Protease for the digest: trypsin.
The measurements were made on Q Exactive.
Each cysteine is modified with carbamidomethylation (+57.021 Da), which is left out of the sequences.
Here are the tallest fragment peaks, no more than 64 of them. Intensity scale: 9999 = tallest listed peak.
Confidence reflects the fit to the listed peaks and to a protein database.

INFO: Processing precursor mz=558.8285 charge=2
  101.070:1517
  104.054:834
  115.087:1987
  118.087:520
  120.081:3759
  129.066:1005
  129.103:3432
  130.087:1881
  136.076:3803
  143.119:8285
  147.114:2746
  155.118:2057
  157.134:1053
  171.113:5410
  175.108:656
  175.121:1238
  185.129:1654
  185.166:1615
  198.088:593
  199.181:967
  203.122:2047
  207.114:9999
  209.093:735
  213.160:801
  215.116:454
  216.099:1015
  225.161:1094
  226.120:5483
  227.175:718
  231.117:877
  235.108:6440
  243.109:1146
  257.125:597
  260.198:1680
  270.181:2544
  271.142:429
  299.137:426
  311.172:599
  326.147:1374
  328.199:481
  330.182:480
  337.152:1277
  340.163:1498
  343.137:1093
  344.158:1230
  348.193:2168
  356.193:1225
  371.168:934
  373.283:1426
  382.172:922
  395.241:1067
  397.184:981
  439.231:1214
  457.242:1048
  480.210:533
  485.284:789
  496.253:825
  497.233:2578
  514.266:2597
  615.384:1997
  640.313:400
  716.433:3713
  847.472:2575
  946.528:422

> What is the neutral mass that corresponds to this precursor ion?
1115.642 Da, the result of (m/z minus 1.00728) times 2.

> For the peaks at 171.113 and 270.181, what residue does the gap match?
The gap equals 99.068 and corresponds to valine (V), which has a residue mass of 99.068.

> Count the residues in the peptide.
Residues: 12.

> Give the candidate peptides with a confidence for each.
GIVMTGGGALLK (very high, 99%)

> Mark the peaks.
m/z 104.054: imm. M
m/z 129.103: y1-H2O
m/z 130.087: y1-NH3
m/z 143.119: a2
m/z 147.114: y1
m/z 171.113: b2
m/z 198.088: TGG-H2O internal
m/z 216.099: TGG internal
m/z 243.109: GGGA internal
m/z 260.198: y2
m/z 270.181: b3
m/z 373.283: y3
m/z 615.384: y7
m/z 716.433: y8
m/z 847.472: y9

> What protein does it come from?
Cell shape-determining protein MreB (mreB, A0AA87NNX8, Treponema medium), residues 283 to 294.

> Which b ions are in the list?
b2 and b3.